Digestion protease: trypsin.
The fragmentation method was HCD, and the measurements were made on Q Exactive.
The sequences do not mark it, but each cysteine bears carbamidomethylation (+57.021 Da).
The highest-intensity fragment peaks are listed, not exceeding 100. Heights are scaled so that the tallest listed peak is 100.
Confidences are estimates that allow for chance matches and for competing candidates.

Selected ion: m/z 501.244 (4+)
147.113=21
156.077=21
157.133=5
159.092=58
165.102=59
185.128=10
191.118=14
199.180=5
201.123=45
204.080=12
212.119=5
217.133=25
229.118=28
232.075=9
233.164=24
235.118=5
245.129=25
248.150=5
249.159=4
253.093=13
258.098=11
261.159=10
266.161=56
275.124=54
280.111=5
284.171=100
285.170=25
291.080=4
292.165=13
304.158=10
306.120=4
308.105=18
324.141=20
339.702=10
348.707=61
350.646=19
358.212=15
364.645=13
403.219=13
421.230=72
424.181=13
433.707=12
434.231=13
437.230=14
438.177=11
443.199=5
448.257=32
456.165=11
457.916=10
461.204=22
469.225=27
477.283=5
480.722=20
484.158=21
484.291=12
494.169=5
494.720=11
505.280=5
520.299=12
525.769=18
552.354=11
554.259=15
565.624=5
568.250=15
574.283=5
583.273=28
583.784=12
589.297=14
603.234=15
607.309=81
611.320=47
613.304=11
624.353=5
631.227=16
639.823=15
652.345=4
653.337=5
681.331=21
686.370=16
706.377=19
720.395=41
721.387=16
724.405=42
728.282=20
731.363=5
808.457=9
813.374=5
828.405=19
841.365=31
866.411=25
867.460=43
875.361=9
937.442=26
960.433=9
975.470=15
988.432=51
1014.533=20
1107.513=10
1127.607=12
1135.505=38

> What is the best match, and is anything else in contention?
{"FCADHPFLFFIWHHK": 0.99}

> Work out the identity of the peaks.
| m/z | ion |
|---|---|
| 284.171 | y2 |
| 607.309 | y4 |
| 421.230 | y3 |
| 159.092 | Imm-W |
| 266.161 | y2-H2O |
| 988.432 | b8 |
| 867.460 | y6 |
| 720.395 | y5 |
| 1135.505 | b9 |
| 461.204 | WHH internal |
| 484.158 | CADH internal |
| 147.113 | y1 |
| 1014.533 | y7 |
| 728.282 | b6 |
| 308.105 | b2 |
| 686.370 | y10++ |
| 631.227 | b5 |
| 603.234 | a5 |
| 358.212 | PFL internal |
| 568.250 | b9++ |
| 437.230 | IWH internal |
| 589.297 | y4-H2O |
| 434.231 | y6++ |
| 403.219 | y3-H2O |
| 364.645 | b6++ |
| 1127.607 | y8 |
| 494.720 | b8++ |
| 438.177 | b7++ |
| 457.916 | y10+++ |
| 1107.513 | a9 |
| 304.158 | y4++ |
| 960.433 | a8 |
| 565.624 | y13+++ |
| 574.283 | IWHH internal |
| 505.280 | PFLF internal |
| 280.111 | a2 |
| 494.169 | b4 |
| 652.345 | PFLFF internal |

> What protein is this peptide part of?
Serpin B8 (Serpinb8, O08800), residues 347 to 361.

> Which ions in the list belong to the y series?
y1, y2, y3, y4, y5, y6, y7, y8, y10 and y13.

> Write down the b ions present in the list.
b2, b4, b5, b6, b7, b8 and b9.

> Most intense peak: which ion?
m/z 284.171 is assigned as y2, that is, the last 2 residues (HK), charge 1+.